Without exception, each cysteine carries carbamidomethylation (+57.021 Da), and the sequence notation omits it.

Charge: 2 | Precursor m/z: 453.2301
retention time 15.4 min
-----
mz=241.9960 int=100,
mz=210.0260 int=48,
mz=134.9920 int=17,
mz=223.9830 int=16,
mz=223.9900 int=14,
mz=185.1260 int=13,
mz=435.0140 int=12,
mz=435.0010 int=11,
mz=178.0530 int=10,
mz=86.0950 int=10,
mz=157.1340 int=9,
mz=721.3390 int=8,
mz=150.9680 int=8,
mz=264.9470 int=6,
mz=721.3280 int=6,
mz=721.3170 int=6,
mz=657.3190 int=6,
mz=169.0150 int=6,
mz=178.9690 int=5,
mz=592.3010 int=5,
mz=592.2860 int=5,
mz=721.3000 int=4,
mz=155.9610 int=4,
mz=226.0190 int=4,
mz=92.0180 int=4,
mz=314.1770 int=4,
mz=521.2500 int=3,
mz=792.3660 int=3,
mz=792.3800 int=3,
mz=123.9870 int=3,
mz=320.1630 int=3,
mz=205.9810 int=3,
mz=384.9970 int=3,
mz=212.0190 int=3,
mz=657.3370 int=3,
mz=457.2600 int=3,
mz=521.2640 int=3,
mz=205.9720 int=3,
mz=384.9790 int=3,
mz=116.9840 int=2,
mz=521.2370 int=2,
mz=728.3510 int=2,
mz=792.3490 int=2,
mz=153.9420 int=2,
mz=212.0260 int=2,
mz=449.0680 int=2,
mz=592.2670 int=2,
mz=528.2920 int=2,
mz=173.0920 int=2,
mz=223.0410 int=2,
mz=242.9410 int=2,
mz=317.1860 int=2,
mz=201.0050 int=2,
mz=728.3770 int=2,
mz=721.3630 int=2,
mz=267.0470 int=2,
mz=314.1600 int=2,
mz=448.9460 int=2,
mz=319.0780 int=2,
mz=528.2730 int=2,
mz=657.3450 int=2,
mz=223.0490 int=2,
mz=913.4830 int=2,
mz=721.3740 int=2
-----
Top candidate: LAEAGM[Oxidation]AAR
Conf.: 0.90
Mods: oxidation on M6 | Formula: C36H64N12O13S | Calculated monoisotopic mass: 904.4437 Da | Mass error: +2.2 ppm | Bonds covered: 4 of 8 | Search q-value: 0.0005 | Measured neutral mass: 904.446 Da
Ions assigned:
Imm-L/I	86.0950
a2	157.1340
b2	185.1260
y5	521.2500
y6-CH4SO	528.2920
y6	592.2860
y7	721.3280
y8	792.3660

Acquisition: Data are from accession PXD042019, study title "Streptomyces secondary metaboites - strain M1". The analysed material came from Streptomyces globisporus. Conditions of this sample: strain: M1 (rhizosphere isolate); material: mycelium (intracellular proteins); time: 3 days; extract: tryptic/Lys-C peptides of TCA-precipitated protein. Enzyme: trypsin. Which instrument? TripleTOF 5600.